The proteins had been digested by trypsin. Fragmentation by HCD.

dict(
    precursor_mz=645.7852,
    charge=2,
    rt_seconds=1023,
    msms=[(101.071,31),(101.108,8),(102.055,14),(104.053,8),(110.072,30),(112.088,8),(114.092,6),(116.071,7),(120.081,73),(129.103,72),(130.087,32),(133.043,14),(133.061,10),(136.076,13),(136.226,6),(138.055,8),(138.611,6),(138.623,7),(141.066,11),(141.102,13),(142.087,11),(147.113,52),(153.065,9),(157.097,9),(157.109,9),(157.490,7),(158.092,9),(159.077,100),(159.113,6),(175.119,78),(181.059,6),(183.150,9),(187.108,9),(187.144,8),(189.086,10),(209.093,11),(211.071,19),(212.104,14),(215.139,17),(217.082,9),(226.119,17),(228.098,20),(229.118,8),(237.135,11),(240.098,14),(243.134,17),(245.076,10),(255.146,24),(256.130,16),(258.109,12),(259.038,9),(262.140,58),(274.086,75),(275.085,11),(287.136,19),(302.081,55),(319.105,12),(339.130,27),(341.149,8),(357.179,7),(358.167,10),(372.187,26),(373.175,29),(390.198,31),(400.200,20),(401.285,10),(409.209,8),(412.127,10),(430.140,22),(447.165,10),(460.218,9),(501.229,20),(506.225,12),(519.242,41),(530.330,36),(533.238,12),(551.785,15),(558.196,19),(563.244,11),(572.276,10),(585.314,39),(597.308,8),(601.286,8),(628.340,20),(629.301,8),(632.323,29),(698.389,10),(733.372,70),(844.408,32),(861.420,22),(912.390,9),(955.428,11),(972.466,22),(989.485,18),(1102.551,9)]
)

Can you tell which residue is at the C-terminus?
K, that is, lysine.

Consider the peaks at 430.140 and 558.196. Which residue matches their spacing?
The gap comes to 128.056. The residue that fits is glutamine (Q), residue mass 128.059.

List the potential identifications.
(+26)-DC(cam)QQTLEQDK
Probability: 90%

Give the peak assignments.
147.113: y1+, 262.140: y2+, 390.198: y3+, 519.242: y4+, 632.323: y5+, 733.372: y6+, 861.420: y7+, 989.485: y8+, 302.081: b2+, 430.140: b3+, 558.196: b4+, 129.103: y1-H2O+, 130.087: y1-NH3+, 372.187: y3-H2O+, 373.175: y3-NH3+, 501.229: y4-H2O+, 844.408: y7-NH3+, 972.466: y8-NH3+, 412.127: b3-H2O+, 274.086: a2+, 101.071: immonium Q, 101.108: immonium K, 102.055: immonium E, 133.043: immonium C(cam)

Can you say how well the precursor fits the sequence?
The calculated m/z comes out at 645.7852, for an error of +0.1 ppm.